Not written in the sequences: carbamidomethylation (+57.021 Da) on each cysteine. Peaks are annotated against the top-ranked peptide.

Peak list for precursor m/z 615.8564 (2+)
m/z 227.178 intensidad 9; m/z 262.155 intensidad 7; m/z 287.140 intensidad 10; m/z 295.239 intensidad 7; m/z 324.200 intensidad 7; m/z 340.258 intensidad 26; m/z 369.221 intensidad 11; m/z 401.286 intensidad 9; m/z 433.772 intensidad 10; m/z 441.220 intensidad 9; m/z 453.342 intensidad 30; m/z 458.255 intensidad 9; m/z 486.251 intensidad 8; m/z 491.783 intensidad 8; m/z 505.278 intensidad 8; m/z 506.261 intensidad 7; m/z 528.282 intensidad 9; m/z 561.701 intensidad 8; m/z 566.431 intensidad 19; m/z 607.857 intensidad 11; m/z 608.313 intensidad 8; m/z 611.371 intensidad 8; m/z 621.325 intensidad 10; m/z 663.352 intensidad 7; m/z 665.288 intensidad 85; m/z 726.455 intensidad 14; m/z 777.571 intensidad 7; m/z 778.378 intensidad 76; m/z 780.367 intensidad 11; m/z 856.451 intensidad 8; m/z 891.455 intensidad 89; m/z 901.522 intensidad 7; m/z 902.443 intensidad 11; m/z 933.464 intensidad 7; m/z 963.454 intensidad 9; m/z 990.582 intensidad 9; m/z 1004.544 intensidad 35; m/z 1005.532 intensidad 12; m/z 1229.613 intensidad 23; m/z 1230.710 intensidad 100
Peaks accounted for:
665.288 y5
778.378 y6
891.455 y7
1004.544 y8
227.178 b2
340.258 b3
453.342 b4
566.431 b5
726.455 b6
1230.710 prec
Putative peptide: LLLLLCGICR
Conf.: high, 99%
Chemical formula: C54H99N15O13S2
Precursor error: -0.5 ppm
Matched intensity: 64%
Protein: Mitochondrial dynamics protein MID49 (Mief2, Q5NCS9)
Neutral mass: 1229.698 Da

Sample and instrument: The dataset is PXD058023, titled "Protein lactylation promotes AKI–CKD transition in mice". Derived from Mus musculus. Conditions of this sample: material: kidney. Cleaved with trypsin. Spectra were acquired on timsTOF Pro. These are deconvoluted peaks, so an ion of higher charge, the precursor included, can appear at its 1+ m/z.